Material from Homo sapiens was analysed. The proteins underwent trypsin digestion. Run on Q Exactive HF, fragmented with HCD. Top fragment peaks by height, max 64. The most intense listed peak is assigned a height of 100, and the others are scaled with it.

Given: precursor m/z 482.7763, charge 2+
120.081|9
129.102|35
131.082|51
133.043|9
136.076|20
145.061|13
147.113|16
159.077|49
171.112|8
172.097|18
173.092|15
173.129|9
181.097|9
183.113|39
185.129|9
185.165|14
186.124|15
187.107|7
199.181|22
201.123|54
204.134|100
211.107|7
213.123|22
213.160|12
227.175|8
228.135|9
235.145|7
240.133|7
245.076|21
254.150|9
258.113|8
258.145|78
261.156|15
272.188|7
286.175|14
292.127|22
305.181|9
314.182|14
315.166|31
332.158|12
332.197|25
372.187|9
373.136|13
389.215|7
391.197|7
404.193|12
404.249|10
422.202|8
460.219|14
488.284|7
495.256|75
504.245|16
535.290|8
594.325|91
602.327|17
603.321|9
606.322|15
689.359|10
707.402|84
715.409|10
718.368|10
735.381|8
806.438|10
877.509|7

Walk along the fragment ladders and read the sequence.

The neutral mass calculated from the precursor m/z 482.7763 and charge 2+ is 963.538 Da.

y series from the C-terminal end, starting value H2O + H+ (19.018):
y1 147.113: +128.095 = K
y2 204.134: +57.021 = G
y3 332.197: +128.063 = Q
y4 495.256: +163.059 = Y
y5 594.325: +99.069 = V
y6 707.402: +113.077 = L/I
y8 877.509: +170.107 = a gap (could be A + V, or G + L/I, in either order)
Gap from the last y ion to MH+: 87.04 = S

b series, read from the N-terminus, starting from a proton (1.007):
b2 145.061: +144.054 = a gap (could be G + S, in either order)
b3 258.145: +113.084 = L/I

From b 145.061, y 877.509 and the neutral mass: 57.02 = G

SGLLVYQGK, calculated mass 963.539 Da, is the peptide that was matched. The steps do not tell L from I, so the letters chosen there are not shown by the ladders.

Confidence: 99%
Assigned peaks:
* 147.11 = y1
* 204.13 = y2
* 332.20 = y3
* 495.26 = y4
* 594.33 = y5
* 707.40 = y6
* 877.51 = y8
* 145.06 = b2
* 258.15 = b3
* 129.10 = y1-H2O
* 186.12 = y2-H2O
* 187.11 = y2-NH3
* 314.18 = y3-H2O
* 315.17 = y3-NH3
* 240.13 = b3-H2O
* 171.11 = internal-GL
* 185.17 = internal-LV-CO
* 199.18 = internal-LL-CO
* 213.16 = internal-LV
* 227.18 = internal-LL
* 292.13 = internal-YQ
* 391.20 = internal-VYQ
* 136.08 = immonium Y